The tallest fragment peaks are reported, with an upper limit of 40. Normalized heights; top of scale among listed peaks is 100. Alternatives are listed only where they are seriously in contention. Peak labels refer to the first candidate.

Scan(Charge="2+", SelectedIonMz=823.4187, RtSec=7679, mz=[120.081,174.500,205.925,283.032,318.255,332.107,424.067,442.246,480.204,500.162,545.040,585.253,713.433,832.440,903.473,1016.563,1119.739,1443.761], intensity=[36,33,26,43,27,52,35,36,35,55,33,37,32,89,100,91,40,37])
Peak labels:
  332.107 b3+
  500.162 b5-NH3+
  832.440 y7+
  903.473 y8+
  1016.563 y9+
Possible sequences:
- SEDANLIASLQDELK - 0.90
Molecular formula: C69H116N18O28
Precursor error: +1.3 ppm
Source protein: Ribosome binding protein 1a (RRBP1, A0A671YV38)
Protein positions: 685-699
Order taken from the database: S1-D3, A4-L6, S9-K15

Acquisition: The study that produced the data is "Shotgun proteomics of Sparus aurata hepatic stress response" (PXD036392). The sample originates from Sparus aurata. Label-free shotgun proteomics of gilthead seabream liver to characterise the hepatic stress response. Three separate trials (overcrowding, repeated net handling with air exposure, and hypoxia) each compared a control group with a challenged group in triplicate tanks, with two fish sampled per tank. Sample details: material: liver; trial: net handling; time: 45 days. Protein cleavage by trypsin. Instrument of acquisition: Q Exactive.